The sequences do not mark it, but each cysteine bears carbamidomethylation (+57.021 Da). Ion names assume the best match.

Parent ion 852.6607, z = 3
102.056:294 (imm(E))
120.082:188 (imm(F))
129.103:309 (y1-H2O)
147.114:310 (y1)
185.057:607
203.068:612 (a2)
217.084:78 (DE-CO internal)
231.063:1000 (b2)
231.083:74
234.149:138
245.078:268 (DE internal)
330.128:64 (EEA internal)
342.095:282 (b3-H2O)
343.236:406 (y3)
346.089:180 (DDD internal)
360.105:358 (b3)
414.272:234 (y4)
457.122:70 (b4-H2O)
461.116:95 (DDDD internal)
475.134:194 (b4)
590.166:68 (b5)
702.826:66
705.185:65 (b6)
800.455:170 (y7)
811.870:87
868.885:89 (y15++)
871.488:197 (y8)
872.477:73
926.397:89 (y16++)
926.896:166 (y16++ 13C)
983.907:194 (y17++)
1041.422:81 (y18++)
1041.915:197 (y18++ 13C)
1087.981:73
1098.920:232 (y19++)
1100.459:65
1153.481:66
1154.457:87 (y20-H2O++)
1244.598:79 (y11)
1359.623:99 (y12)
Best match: DDEDDDDDDFDDEEAEEKAPVK
Confidence: 0.99
Molecular formula: C102H146N24O53
Neutral mass: 2554.960 Da

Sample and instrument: Sample from Homo sapiens. Note that fragmentation was by HCD.